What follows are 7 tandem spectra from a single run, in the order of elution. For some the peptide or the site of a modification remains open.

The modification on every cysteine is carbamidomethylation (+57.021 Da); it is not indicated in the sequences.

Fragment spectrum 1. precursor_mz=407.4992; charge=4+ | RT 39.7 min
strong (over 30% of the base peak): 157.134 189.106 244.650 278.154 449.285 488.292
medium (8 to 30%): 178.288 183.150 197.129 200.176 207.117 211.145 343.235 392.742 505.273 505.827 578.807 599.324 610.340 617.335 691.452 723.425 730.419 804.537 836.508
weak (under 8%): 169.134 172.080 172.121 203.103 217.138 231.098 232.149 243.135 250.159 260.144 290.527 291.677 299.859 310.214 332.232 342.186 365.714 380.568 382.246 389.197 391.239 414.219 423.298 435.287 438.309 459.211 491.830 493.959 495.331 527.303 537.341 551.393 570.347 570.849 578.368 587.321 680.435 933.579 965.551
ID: unidentified
Precursor neutral mass: 1625.968 Da

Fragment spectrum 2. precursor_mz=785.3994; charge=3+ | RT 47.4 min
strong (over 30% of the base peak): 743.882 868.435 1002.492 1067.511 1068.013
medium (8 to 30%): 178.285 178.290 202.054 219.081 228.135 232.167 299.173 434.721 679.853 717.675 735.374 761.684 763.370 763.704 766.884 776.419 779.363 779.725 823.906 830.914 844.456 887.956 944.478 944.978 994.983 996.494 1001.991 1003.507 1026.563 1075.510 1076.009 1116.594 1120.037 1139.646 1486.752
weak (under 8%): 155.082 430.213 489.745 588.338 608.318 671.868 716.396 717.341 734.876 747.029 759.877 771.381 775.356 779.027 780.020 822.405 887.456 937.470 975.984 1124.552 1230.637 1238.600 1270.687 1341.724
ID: GKGTVSTESGVLNQQPYGFNTR[Methyl] 0.35; or other 0.65
Precursor neutral mass: 2353.176 Da
Fragment ions: 434.721 -> y7^2 | 489.745 -> y8-H2O^2 | 608.318 -> y5 | 679.853 -> b14^2 | 734.876 -> b15-H2O^2 | 735.374 -> b15-NH3^2 | 743.882 -> b15^2 | 771.381 -> y6 | 779.725 -> parent-NH3^3 | 868.435 -> y7 | 975.984 -> b19^2 | 996.494 -> y8 | 1003.507 -> b11 | 1116.594 -> b12 | 1124.552 -> y9 | 1230.637 -> b13 | 1238.600 -> y10 | 1486.752 -> b15

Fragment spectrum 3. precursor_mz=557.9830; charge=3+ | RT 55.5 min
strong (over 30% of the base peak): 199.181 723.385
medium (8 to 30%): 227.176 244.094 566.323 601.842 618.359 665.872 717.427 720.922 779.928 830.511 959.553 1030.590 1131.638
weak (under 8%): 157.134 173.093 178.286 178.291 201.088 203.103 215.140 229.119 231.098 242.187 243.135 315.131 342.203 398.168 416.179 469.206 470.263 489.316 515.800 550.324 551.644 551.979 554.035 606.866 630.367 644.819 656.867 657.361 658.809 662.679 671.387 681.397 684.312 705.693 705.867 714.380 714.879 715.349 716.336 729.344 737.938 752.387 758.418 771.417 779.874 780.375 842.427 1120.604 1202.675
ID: LIDQATAEIVETAK[Methyl]R 0.60; or LIDQATAEIVETAKR[Methyl] 0.15; or LIDQATAEIVE[Methyl]TAKR 0.10; or other 0.15
The fragments leave the site open.
Precursor neutral mass: 1670.927 Da
Fragment ions (first sequence): 173.093 -> internal-AT | 199.181 -> a2 | 201.088 -> internal-AE | 203.103 -> internal-ET-CO | 215.140 -> internal-EI-CO | 227.176 -> b2 | 229.119 -> internal-ID | 231.098 -> internal-ET | 243.135 -> internal-EI | 244.094 -> internal-DQ | 315.131 -> internal-DQA | 342.203 -> b3 | 416.179 -> internal-DQAT | 470.263 -> b4 | 489.316 -> y4 | 515.800 -> y9^2 | 551.979 -> parent-H2O^3 | 566.323 -> y10^2 | 601.842 -> y11^2 | 618.359 -> y5 | 656.867 -> y12-H2O^2 | 657.361 -> y12-NH3^2 | 665.872 -> y12^2 | 714.380 -> y13-H2O^2 | 714.879 -> y13-NH3^2 | 717.427 -> y6 | 723.385 -> y13^2 | 771.417 -> y14-NH3^2 | 779.928 -> y14^2 | 830.511 -> y7 | 842.427 -> b8 | 959.553 -> y8 | 1030.590 -> y9 | 1131.638 -> y10 | 1202.675 -> y11

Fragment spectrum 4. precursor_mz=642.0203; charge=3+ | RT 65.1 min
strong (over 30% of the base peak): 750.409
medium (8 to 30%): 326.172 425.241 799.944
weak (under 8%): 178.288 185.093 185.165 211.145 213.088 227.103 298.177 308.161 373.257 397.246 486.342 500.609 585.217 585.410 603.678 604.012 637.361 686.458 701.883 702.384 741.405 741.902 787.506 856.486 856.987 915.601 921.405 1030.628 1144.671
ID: DPLVPEENDKTTVIALR[Methyl] 0.85; or other 0.15
Precursor neutral mass: 1923.039 Da
Fragment ions: 185.093 -> a2 | 211.145 -> internal-PL | 213.088 -> b2 | 227.103 -> internal-PE | 298.177 -> a3 | 308.161 -> b3-H2O | 326.172 -> b3 | 373.257 -> y3 | 397.246 -> a4 | 425.241 -> b4 | 486.342 -> y4 | 585.217 -> internal-PEEND | 585.410 -> y5 | 603.678 -> y16^3 | 604.012 -> y16^3 iso1 | 637.361 -> y11^2 | 686.458 -> y6 | 701.883 -> y12^2 | 702.384 -> y12^2 iso1 | 741.405 -> y13-H2O^2 | 741.902 -> y13-NH3^2 | 750.409 -> y13^2 | 787.506 -> y7 | 799.944 -> y14^2 | 856.486 -> y15^2 | 856.987 -> y15^2 iso1 | 915.601 -> y8 | 1030.628 -> y9 | 1144.671 -> y10

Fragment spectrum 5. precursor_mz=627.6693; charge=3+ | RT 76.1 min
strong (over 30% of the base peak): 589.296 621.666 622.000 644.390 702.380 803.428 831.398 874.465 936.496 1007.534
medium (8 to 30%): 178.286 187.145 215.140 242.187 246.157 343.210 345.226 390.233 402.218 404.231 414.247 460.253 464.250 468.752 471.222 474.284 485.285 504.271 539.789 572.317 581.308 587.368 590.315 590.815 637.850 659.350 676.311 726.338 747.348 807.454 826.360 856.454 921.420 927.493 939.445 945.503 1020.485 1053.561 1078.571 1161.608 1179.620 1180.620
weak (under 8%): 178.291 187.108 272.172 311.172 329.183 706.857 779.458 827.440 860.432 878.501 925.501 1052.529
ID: RFGLLGYEAATLEDVGR[Methyl] 0.85; or other 0.15
Precursor neutral mass: 1879.986 Da
Fragment ions: 187.145 -> internal-TL-CO | 215.140 -> internal-TL | 246.157 -> y2 | 345.226 -> y3 | 402.218 -> y7^2 | 404.231 -> b7^2 | 460.253 -> y4 | 464.250 -> y9-H2O^2 | 468.752 -> b8^2 | 474.284 -> b4 | 504.271 -> b9^2 | 539.789 -> b10^2 | 581.308 -> b11-H2O^2 | 587.368 -> b5 | 589.296 -> y5 | 590.315 -> b11^2 | 590.815 -> b11^2 iso1 | 621.666 -> parent-H2O^3 | 622.000 -> parent-NH3^3 | 637.850 -> b12-H2O^2 | 644.390 -> b6 | 702.380 -> y6 | 779.458 -> a7 | 803.428 -> y7 | 807.454 -> b7 | 856.454 -> y8-H2O | 874.465 -> y8 | 927.493 -> y9-H2O | 936.496 -> b8 | 945.503 -> y9 | 1007.534 -> b9 | 1078.571 -> b10 | 1161.608 -> b11-H2O | 1179.620 -> b11 | 1180.620 -> b11 iso1

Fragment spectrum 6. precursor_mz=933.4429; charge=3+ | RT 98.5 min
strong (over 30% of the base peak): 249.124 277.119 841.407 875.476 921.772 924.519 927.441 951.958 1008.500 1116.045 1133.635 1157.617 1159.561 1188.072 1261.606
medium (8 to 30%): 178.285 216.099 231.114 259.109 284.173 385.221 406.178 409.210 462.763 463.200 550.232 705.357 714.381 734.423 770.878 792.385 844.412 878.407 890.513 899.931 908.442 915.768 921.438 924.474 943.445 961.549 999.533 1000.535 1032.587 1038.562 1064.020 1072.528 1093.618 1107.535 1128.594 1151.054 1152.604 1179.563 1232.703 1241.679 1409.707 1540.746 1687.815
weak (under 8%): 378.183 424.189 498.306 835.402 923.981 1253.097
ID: unidentified
Precursor neutral mass: 2797.307 Da

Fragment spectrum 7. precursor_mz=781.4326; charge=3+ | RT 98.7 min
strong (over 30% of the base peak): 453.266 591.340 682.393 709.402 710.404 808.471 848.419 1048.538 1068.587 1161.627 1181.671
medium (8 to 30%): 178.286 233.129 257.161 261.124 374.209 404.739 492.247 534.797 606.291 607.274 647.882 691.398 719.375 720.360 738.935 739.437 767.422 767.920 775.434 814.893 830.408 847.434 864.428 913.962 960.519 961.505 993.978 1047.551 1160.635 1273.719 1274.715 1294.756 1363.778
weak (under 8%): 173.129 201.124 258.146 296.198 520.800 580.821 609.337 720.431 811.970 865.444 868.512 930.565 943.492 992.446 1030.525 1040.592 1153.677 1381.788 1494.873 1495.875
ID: RPQVLDVPYLLSIQLDSFQ[Ammonia-loss]K 0.40; or other 0.60
Precursor neutral mass: 2341.276 Da
Fragment ions: 173.129 -> internal-LS-CO | 201.124 -> internal-LS | 233.129 -> internal-PY-CO | 258.146 -> y2 | 261.124 -> internal-PY | 374.209 -> internal-PYL | 404.739 -> b7^2 | 453.266 -> b8^2 | 492.247 -> y4 | 534.797 -> b9^2 | 591.340 -> b10^2 | 607.274 -> y5 | 647.882 -> b11^2 | 682.393 -> b12-H2O^2 | 691.398 -> b12^2 | 709.402 -> b6 | 720.360 -> y6 | 738.935 -> b13-H2O^2 | 739.437 -> b13-H2O^2 iso1 | 767.920 -> y13^2 | 775.434 -> parent-H2O^3 | 808.471 -> b7 | 811.970 -> b14^2 | 830.408 -> y7-H2O | 848.419 -> y7 | 868.512 -> b15^2 | 943.492 -> y8-H2O | 961.505 -> y8 | 1030.525 -> y9-H2O | 1040.592 -> a9 | 1048.538 -> y9 | 1068.587 -> b9 | 1153.677 -> a10 | 1161.627 -> y10 | 1181.671 -> b10 | 1274.715 -> y11 | 1294.756 -> b11 | 1363.778 -> b12-H2O | 1381.788 -> b12 | 1494.873 -> b13 | 1495.875 -> b13 iso1

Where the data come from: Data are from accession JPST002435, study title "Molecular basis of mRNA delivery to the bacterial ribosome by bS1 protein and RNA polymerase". Material from Escherichia coli was analysed. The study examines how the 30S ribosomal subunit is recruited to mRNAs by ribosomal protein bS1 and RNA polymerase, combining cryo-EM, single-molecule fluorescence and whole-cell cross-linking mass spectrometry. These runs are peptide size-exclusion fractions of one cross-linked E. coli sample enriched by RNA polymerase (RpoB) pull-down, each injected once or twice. Whole-cell cross-linking of E. coli, RpoB pull-down, digestion, peptide size-exclusion chromatography fractionation; LC-MS/MS on Orbitrap Fusion Lumos. Experimental condition: fraction: peptide SEC fraction 9. Protease: trypsin. The instrument was Orbitrap Fusion Lumos, and the fragmentation method was HCD.